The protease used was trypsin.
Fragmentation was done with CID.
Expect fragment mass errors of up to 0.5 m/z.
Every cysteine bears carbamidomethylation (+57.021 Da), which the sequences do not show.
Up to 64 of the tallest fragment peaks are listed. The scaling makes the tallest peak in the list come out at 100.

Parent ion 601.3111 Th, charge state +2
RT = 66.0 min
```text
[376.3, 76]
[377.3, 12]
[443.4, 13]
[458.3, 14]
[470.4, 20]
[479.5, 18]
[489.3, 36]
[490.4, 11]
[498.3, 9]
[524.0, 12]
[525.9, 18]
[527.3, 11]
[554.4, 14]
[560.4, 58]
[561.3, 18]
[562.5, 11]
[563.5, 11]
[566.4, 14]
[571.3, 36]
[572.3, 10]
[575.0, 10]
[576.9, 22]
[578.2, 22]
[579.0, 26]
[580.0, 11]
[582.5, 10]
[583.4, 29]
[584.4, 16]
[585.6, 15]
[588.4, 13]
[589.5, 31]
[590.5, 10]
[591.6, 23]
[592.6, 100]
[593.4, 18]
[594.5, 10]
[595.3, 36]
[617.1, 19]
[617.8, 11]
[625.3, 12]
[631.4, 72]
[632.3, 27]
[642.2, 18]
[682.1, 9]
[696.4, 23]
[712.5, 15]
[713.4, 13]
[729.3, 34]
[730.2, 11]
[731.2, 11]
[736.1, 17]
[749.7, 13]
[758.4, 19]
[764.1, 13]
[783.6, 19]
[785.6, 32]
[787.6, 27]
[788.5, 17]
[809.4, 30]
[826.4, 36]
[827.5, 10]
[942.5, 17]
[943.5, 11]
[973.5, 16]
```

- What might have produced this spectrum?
  IDDNLAAISNR [0.99]

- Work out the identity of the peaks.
  376.3: y3
377.3: y3 13C
458.3: b4
489.3: y4
490.4: y4 13C
560.4: y5
561.3: y5 13C
571.3: b5
572.3: b5 13C
592.6: prec-H2O++
625.3: b6-NH3
631.4: y6
632.3: y6 13C
642.2: b6
809.4: b8-NH3
826.4: b8
827.5: b8 13C
973.5: y9

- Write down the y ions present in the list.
  y3, y4, y5, y6 and y9.

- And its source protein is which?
  adenylate kinase (A0A8W8KNB0), residues 262 to 272 (other genes whose proteins hold it: 2).

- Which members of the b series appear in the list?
  b4, b5, b6 and b8.